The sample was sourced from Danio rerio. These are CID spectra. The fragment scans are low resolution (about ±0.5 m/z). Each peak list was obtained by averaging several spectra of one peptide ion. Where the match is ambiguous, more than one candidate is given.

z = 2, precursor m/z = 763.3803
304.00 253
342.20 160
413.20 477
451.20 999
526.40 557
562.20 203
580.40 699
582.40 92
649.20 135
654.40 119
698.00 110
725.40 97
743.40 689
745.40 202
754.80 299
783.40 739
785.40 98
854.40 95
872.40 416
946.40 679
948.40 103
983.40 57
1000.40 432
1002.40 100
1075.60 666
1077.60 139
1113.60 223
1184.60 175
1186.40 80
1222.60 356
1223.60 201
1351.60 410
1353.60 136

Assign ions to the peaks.
* 304.00 = y2
* 451.20 = y3
* 580.40 = y4
* 743.40 = y5
* 872.40 = y6
* 1000.40 = y7
* 1113.60 = y8
* 1184.60 = y9
* 649.20 = y10²⁺
* 342.20 = b3
* 413.20 = b4
* 526.40 = b5
* 654.40 = b6
* 783.40 = b7
* 946.40 = b8
* 1075.60 = b9
* 1222.60 = b10
* 1351.60 = b11
* 562.20 = y4-H2O
* 725.40 = y5-H2O
* 854.40 = y6-H2O
* 983.40 = y7-NH3
* 1223.60 = b10 13C

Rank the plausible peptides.
[Acetyl]-SVLALQEYEFER (confidence 99%)